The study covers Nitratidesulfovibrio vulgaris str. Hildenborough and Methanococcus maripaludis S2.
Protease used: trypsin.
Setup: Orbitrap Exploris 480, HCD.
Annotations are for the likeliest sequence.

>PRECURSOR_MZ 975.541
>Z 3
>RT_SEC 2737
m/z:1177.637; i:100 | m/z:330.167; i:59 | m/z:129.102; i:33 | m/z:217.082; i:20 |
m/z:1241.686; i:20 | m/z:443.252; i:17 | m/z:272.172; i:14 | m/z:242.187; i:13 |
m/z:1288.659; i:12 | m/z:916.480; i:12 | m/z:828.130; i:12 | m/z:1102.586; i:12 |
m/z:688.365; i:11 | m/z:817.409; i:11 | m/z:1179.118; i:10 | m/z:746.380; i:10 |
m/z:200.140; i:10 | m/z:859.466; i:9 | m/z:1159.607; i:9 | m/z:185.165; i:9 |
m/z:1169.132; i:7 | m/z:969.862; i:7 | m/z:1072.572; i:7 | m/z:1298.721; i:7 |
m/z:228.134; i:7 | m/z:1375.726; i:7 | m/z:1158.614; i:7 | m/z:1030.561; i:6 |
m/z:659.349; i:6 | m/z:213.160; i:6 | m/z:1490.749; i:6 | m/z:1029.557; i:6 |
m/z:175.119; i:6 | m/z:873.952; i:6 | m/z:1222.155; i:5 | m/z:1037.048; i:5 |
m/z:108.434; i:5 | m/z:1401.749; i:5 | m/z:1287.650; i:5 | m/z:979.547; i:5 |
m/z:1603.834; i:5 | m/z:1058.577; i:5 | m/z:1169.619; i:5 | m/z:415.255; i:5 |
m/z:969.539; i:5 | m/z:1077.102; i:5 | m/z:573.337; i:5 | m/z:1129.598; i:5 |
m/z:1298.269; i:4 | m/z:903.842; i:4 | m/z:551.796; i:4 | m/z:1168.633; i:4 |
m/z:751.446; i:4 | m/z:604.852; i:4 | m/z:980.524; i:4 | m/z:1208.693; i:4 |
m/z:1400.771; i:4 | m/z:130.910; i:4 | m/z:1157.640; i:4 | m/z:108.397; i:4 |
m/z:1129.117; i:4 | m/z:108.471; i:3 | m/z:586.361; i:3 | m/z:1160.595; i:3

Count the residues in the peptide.
27 residues in total.

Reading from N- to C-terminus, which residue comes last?
R = arginine.

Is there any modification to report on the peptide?
No, nothing to report.

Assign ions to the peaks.
  175.12 y1
  659.35 y6
  746.38 y7
  859.47 y8
  1102.59 y10
  551.80 y10 2+
  1375.73 y13
  688.37 y13 2+
  1490.75 y14
  1603.83 y15
  1037.05 y19 2+
  1072.57 y20 2+
  1129.12 y21 2+
  1177.64 y22 2+
  1241.69 y23 2+
  217.08 b2
  330.17 b3
  443.25 b4
  1208.69 b11
  604.85 b11 2+
  1168.63 y22-H2O 2+
  1169.13 y22-NH3 2+
  415.26 a4
  969.54 precursor-H2O 3+
  969.86 precursor-NH3 3+
  242.19 IK internal

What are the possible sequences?
1) SEIIKPLALENILDSSVKDLSGGELQR | 99%
Likely co-fragmented peptide: NISSM[+15.9949]LEEIVEDTTVPR, 2+, precursor 974.98. Ions: b2 228.13, y2 272.17, y5 573.34, y7 817.41, y8 916.48, y9 1029.56, y11 1287.65